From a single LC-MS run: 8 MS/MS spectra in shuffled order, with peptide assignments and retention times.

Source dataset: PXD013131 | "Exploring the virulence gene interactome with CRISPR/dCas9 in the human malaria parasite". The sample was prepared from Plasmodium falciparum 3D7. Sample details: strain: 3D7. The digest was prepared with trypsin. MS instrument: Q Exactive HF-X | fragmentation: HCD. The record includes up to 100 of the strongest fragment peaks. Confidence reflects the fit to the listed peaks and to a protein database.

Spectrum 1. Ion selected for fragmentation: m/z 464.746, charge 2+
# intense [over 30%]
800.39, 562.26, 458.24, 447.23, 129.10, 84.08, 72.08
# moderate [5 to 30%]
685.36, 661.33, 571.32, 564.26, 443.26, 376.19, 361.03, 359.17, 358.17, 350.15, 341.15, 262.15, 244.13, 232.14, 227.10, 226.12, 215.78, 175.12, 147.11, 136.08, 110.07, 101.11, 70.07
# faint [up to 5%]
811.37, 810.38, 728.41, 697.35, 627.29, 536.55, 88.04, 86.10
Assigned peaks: y1 +R (175.12), y2 +G (232.14), y4 +PE (458.24), y5 +I (571.32), y6 +N (685.36), y7 +D (800.39), b2 +KD (244.13), b3 +N (358.17), b6 +IPE (697.35), b2-H2O (226.12), b2-NH3 (227.10), b3-NH3 (341.15), a1 (101.11), Imm-P (70.07), Imm-K-NH3 (84.08), Imm-L/I (86.10), Imm-D (88.04)
Top candidate: KDNIPEGR (confidence 99%)
Eluted at 18.4 min

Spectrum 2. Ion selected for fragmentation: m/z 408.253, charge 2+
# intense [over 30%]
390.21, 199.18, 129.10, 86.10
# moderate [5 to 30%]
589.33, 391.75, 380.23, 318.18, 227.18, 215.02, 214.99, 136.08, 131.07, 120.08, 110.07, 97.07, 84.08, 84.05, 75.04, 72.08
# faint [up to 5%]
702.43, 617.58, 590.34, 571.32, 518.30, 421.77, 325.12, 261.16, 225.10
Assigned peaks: y2 +NK (261.16), y3 +G (318.18), y5 +SI (518.30), y6 +A (589.33), y7 +I (702.43), b2 +LI (227.18), y1-H2O (129.10), y6-H2O (571.32), a2 (199.18), Imm-K-NH3 (84.08), Imm-L/I (86.10)
Top candidate: LIASIGNK (confidence 98%)
Eluted at 31.7 min

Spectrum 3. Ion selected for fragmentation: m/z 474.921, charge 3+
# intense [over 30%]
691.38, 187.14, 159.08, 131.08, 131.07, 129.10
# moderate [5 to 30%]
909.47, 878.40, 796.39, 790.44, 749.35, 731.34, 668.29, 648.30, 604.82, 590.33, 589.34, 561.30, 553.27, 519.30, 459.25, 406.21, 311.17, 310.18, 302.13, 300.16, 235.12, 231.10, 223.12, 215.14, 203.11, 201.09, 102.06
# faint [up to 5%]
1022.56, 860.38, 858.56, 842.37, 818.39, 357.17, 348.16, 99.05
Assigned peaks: y2 +YK (310.18), y4 +DQ (553.27), y5 +D (668.29), y6 +K (796.39), y7 +I (909.47), y8 +I (1022.56), y10++ +DA (604.82), b2 +TI (215.14), y1-H2O (129.10), a2 (187.14), internal IDA (300.16)
Top candidate: TIDAIIKDDQYK (confidence 99%)
Eluted at 44.5 min

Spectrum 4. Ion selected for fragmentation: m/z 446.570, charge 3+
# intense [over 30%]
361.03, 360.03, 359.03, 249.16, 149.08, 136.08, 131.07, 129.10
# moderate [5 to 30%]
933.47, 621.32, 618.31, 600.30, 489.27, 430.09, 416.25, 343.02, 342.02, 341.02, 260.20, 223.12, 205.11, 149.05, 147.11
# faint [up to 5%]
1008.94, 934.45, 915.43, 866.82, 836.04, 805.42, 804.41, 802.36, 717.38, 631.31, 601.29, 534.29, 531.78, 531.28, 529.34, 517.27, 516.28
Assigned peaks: y1 +K (147.11), y2 +I (260.20), y4 +ND (489.27), y5 +E (618.31), y6 +V (717.38), y7 +S (804.41), y8 +E (933.47), y9++ +K (531.28), b4 (534.29), b5 +S (621.32), y1-H2O (129.10), y5-H2O (600.30), y5-NH3 (601.29), y8-H2O (915.43), b4-H2O (516.28), b4-NH3 (517.27), a2 (249.16), Imm-Y (136.08)
Top candidate: YIKESVENDIK (confidence 99%)
Eluted at 30.5 min

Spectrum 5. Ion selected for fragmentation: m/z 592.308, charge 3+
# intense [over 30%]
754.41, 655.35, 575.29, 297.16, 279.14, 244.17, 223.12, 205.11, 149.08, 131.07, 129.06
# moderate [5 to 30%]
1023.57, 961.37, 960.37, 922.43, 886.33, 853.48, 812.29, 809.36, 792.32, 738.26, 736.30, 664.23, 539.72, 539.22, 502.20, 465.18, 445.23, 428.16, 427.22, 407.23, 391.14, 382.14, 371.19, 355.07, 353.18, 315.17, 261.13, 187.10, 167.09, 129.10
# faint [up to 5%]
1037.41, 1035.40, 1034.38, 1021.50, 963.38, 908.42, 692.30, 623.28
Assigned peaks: y2 +PK (244.17), y3 +Y (407.23), y5 +FT (655.35), y6 +V (754.41), y7 +V (853.48), y9 +GI (1023.57), b5 (623.28), b7 +EG (809.36), b8 +I (922.43), b9 +V (1021.50), y1-H2O (129.10), b7-NH3 (792.32)
Top candidate: HKENNEGIVVFTYPK (confidence 99%)
Eluted at 42.8 min

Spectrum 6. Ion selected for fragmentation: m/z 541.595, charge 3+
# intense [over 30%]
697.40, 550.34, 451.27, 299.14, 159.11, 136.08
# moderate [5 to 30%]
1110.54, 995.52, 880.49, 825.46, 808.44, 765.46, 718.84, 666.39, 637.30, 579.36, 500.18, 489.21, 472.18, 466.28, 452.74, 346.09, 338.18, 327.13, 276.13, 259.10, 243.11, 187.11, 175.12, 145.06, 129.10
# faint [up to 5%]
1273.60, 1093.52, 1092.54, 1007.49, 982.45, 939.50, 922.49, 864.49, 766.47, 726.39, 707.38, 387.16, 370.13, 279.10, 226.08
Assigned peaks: y3 +YRK (466.28), y4 +L (579.36), y5 +S (666.39), y6 +V (765.46), y7 +D (880.49), y8 +D (995.52), y9 +D (1110.54), y10 +Y (1273.60), y10++ (637.30), y11++ +Y (718.84), b2 +SV (187.11), y1-H2O (129.10), y9-H2O (1092.54), y9-NH3 (1093.52), a2 (159.11), internal YD (279.10), internal YY-CO (299.14), internal YY (327.13), internal DDD (346.09), Imm-Y (136.08)
Top candidate: SVYYDDDVSLYRK (confidence 99%)
Eluted at 46.0 min

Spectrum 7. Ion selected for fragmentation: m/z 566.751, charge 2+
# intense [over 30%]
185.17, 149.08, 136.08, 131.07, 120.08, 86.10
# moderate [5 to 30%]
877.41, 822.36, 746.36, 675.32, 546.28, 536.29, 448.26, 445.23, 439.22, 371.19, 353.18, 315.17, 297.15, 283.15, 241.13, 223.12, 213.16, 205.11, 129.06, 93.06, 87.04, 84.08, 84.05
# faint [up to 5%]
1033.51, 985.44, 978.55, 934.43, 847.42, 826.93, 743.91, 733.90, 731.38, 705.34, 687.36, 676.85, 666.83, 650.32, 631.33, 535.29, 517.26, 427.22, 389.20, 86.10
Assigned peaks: y4 (448.26), y5 +S (535.29), y6 +D (650.32), y8 +GD (822.36), y9 +Y (985.44), a2 (283.15), Imm-K-NH3 (84.08), Imm-F (120.08), Imm-Y (136.08)
Top candidate: FYGDDSPGFK (confidence 99%)
Eluted at 45.0 min

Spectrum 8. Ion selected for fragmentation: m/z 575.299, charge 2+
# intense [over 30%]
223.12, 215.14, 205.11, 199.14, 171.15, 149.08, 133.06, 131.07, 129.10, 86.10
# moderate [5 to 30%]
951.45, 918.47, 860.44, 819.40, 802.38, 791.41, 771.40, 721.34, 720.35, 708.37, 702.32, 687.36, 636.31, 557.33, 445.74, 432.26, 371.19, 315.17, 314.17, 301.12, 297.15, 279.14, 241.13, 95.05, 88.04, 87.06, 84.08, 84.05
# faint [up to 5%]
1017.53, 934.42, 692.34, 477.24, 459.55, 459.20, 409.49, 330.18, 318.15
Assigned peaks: y1 +N (133.06), y6 (708.37), y8 +DQ (951.45), b2 +VV (199.14), b3 +D (314.17), b7 (771.40), b8 +F (918.47), b9 +V (1017.53), y7-NH3 (819.40), y8-NH3 (934.42), a2 (171.15), internal SNKF (477.24), Imm-Q-NH3 (84.05), Imm-K-NH3 (84.08), Imm-N (87.06), Imm-D (88.04)
Top candidate: VVDQSNKFVN (confidence 99%)
Eluted at 30.1 min